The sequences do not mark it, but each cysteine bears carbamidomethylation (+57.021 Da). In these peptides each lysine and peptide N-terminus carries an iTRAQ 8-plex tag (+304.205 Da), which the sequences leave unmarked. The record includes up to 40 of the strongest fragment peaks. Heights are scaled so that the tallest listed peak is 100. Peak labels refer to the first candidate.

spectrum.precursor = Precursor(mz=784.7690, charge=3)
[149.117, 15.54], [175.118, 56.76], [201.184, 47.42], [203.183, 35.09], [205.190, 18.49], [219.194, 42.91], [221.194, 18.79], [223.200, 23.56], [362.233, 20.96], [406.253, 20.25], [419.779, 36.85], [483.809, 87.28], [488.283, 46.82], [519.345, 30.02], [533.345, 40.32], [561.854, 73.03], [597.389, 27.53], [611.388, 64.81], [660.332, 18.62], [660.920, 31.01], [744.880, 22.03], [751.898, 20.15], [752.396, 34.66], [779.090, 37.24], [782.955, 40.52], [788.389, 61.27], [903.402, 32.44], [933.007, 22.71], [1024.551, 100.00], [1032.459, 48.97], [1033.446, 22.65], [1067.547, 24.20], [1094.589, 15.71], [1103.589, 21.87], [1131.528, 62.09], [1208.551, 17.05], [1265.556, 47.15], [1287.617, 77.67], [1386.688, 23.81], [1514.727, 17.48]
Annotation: 175.118 y1 +R; 488.283 y4 +EIA; 660.332 y6 +GD; 788.389 y7 +Q; 903.402 y8 +D; 1032.459 y9 +E; 1131.528 y10 +V; 1287.617 y12 +GV; 1386.688 y13 +V; 1514.727 y14 +Q; 406.253 b1 +T; 419.779 b2^2 +K; 483.809 b3^2 +Q; 533.345 b4^2 +V; 561.854 b5^2 +G; 611.388 b6^2 +V; 660.920 b7^2 +V; 782.955 b9^2 +ED; 933.007 b12^2 +QGD; 779.090 prec-NH3^3
Matches:
1. TKQVGVVEDQGDEIAR, probability 99%
Mods: only the fixed ones | Elemental formula: C86[13C]14H170N28[15N]2O34 | Bonds covered: 12 of 15 | Taxon: Phaeodactylum tricornutum | Residues the ladder does not order: G11-D12, E13-A15

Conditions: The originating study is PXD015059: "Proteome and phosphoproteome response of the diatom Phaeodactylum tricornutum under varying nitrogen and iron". The sample was prepared from Phaeodactylum tricornutum. Experimental condition: material: cells. Peptides were generated by digestion with trypsin. For these measurements the instrument was LTQ Orbitrap Velos.